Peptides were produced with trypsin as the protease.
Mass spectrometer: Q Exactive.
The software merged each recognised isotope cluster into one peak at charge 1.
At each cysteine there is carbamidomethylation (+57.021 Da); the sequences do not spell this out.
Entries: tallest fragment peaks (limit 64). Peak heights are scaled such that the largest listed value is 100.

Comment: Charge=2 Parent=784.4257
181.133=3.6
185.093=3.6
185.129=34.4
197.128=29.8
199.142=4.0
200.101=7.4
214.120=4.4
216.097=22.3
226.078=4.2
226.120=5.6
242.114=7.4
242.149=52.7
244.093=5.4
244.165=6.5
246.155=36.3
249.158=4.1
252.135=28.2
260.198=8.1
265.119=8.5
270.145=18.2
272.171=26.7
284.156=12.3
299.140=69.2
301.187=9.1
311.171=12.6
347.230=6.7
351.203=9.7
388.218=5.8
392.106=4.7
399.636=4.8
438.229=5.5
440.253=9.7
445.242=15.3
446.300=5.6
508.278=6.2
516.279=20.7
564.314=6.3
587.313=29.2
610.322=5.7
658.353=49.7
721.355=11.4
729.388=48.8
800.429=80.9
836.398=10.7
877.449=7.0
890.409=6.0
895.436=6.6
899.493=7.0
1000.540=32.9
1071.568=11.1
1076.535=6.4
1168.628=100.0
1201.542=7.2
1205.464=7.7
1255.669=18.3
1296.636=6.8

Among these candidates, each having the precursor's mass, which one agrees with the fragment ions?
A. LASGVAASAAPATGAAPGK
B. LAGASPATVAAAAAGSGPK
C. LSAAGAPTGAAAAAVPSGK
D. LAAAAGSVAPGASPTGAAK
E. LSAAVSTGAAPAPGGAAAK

B (LAGASPATVAAAAAGSGPK).

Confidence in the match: 0.99
Fragment matches:
1168.63: y14
800.43: y10
242.15: b3
658.35: y8
729.39: y9
185.13: b2
1000.54: y12
587.31: y7
252.14: int PAT-H2O
216.10: int GAS
516.28: y6
1255.67: y15
270.15: int PAT
445.24: y5
284.16: y3-NH3
1071.57: y13
440.25: int PATVA
301.19: y3
242.11: int SGP
200.10: int AGA
899.49: y11
244.17: y2
388.22: y4
214.12: int AAA
185.09: int SP